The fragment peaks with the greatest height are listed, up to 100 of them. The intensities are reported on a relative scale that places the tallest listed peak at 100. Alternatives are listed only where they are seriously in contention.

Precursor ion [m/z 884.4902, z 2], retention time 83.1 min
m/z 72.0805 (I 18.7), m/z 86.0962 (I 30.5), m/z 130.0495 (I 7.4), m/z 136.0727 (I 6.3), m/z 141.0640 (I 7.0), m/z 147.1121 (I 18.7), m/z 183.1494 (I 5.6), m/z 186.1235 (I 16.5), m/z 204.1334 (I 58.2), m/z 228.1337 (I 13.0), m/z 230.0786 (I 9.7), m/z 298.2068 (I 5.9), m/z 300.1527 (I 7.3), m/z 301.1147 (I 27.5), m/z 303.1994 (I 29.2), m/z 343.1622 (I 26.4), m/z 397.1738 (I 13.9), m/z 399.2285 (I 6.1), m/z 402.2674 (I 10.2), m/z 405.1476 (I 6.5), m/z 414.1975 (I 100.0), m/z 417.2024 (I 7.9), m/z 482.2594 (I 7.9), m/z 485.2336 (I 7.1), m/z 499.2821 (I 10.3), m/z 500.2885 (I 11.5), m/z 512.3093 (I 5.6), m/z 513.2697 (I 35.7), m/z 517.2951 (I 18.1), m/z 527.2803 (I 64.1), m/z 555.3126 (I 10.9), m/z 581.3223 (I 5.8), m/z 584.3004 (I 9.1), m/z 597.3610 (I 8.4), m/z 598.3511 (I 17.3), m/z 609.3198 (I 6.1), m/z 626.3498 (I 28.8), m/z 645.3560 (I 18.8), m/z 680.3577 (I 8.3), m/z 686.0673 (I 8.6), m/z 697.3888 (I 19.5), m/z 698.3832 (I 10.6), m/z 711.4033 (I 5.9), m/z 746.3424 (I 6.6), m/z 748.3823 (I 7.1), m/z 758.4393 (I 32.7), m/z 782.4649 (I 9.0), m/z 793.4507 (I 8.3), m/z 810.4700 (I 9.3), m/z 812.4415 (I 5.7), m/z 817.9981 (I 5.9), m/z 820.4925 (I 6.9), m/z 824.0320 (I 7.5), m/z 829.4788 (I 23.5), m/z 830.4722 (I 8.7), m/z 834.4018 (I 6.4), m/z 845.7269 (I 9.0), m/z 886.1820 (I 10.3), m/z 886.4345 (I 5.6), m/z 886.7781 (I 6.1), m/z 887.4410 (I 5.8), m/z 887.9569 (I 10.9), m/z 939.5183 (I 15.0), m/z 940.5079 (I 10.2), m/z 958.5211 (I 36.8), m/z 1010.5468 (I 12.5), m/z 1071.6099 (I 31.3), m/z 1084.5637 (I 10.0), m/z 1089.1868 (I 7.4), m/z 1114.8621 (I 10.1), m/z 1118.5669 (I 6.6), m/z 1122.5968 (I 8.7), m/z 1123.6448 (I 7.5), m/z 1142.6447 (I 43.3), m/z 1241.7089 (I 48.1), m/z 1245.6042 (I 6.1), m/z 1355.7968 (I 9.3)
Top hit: INDAIVALEALQDVVGK
ID confidence: 99%
Formula: C78H134N20O26 | Monoisotopic mass: 1766.9778 Da | Mass error: -6.8 ppm | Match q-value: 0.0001 | Observed mass: 1766.966 Da | Residues the ladder does not order: I1-N2
Assigned peaks: imm. V 72.08, imm. L/I 86.10, y_1 147.11, y_2-H2O 186.12, y_2 204.13, b_2 228.13, int ND 230.08, int DAI 300.15, int NDA 301.11, y_3 303.20, b_3 343.16, b_4-NH3 397.17, y_4 402.27, b_4 414.20, y_5-H2O 499.28, y_5 517.30, b_5 527.28, a_6 598.35, b_6-NH3 609.32, b_6 626.35, y_6 645.36, b_7-NH3 680.36, b_7 697.39, y_7 758.44, b_8-NH3 793.45, b_8 810.47, y_8-NH3 812.44, y_8 829.48, b_9 939.52, y_9-H2O 940.51, y_9 958.52, b_10 1010.55, y_10 1071.61, b_11 1123.64, y_11 1142.64, y_12 1241.71

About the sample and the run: The sample material stems from Pseudomonas taiwanensis. Sample details: strain: VLB120; material: cells. Protease for the digest: trypsin. The instrument was 6550 iFunnel Q-TOF LC/MS.